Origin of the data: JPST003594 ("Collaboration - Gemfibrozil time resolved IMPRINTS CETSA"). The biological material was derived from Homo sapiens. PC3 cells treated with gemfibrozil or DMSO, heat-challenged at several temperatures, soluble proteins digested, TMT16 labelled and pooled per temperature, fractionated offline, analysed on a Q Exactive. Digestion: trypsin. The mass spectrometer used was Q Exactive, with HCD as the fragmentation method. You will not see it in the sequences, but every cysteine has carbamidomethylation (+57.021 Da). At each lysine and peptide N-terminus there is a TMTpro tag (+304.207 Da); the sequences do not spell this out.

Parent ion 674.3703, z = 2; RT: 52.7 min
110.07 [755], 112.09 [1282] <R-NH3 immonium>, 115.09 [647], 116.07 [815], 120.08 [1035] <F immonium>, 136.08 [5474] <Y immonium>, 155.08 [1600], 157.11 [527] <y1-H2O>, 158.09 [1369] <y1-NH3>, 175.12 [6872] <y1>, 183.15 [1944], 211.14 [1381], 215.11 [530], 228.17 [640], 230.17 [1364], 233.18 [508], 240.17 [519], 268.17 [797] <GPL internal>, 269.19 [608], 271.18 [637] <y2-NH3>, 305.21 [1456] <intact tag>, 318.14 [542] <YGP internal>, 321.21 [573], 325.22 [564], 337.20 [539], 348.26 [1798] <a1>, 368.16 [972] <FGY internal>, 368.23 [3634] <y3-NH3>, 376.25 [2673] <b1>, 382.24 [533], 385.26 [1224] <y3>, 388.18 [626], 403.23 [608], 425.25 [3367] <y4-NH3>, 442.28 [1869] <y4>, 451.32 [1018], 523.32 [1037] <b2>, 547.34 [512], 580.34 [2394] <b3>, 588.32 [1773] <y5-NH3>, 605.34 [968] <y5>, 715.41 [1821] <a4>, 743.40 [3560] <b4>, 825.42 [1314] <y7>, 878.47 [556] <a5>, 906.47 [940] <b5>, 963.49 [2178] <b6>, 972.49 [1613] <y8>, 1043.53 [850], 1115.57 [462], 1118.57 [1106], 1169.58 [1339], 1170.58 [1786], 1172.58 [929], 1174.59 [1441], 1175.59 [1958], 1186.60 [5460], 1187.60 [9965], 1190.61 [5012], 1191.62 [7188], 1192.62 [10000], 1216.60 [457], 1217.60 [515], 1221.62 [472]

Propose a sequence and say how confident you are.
{"AFGYYGPLR": 0.99}

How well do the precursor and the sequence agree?
Against the calculated m/z of 674.3727, the error is -3.5 ppm.

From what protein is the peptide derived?
Serine/arginine-rich splicing factor 3 (SRSF3, P84103), residues 29 to 37.

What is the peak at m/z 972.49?
m/z 972.49: y8, the last 8 residues (FGYYGPLR), charge 1+.